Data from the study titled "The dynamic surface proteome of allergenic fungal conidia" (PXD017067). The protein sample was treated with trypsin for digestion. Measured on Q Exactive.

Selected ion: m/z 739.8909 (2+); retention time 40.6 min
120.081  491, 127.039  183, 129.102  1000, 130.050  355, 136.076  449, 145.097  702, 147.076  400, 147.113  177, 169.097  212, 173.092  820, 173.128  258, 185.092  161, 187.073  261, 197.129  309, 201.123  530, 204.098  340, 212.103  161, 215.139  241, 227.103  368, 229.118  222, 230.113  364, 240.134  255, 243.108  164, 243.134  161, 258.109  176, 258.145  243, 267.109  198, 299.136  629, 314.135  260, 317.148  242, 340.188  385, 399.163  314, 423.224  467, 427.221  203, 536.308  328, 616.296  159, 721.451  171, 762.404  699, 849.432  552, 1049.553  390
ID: TAGSISISPELFEK, near certain
PTMs: none
Molecular formula: C66H107N15O23
Theoretical neutral mass: 1477.7664 Da
Bond coverage: 9 of 13
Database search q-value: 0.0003
Stretches of unproven order: T1-A2, S6-I7, P9-E10, F12-E13
Annotated peaks: y(1)-H2O (129.102), b(2) (173.092), a(2) (145.097), y(6) (762.404), b(4)-H2O (299.136), y(7) (849.432), internal SI (201.123), immonium F (120.081), y(3) (423.224), y(9) (1049.553), internal PEL (340.188), internal PE (227.103), b(3) (230.113), y(4) (536.308), internal SPE (314.135), internal SI-CO (173.128), y(2)-H2O (258.145), b(4) (317.148), internal EL-CO (215.139), internal ISPE (427.221), y(1) (147.113), internal SP (185.092), internal EL (243.134), b(3)-H2O (212.103), internal PELFE (616.296)